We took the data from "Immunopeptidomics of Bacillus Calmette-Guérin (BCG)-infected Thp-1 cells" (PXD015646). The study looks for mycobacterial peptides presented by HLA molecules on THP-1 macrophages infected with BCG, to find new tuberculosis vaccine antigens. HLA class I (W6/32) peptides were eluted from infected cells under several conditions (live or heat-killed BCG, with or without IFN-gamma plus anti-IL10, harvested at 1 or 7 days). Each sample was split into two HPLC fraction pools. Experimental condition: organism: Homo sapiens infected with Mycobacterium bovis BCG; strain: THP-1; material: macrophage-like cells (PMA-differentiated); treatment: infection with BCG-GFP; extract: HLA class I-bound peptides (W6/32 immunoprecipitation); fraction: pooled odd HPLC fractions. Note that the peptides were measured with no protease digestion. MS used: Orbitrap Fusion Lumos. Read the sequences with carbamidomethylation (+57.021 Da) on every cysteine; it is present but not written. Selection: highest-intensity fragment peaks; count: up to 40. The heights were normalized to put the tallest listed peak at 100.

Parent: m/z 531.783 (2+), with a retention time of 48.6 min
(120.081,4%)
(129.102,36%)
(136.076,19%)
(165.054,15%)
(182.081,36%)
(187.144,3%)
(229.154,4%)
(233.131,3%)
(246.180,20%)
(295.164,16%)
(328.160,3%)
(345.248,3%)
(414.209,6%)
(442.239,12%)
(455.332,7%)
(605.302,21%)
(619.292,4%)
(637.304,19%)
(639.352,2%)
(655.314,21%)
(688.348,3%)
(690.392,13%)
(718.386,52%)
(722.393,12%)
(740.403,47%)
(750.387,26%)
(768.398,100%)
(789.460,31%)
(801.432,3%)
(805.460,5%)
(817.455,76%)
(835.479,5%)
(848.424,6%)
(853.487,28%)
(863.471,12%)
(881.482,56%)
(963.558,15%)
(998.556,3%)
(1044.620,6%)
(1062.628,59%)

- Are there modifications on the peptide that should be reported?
  None to report.

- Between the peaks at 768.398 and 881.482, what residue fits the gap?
  Difference 113.084, in line with leucine or isoleucine (L/I) (residue mass 113.084).

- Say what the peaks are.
  182.081 = y1, 295.164 = y2, 805.460 = y7, 414.209 = b3, 655.314 = b6, 328.160 = b6++, 768.398 = b7, 881.482 = b8, 637.304 = b6-H2O, 750.387 = b7-H2O, 863.471 = b8-H2O, 740.403 = a7, 853.487 = a8, 136.076 = imm(Y)

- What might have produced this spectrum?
  1. EQRPGSILY, probability 99%
Likely interfering peptide: RVADYIVKV, 2+, precursor 531.82. Ions: 246.180 = y2, 345.248 = y3, 442.239 = b4, 605.302 = b5, 718.386 = b6, 817.455 = b7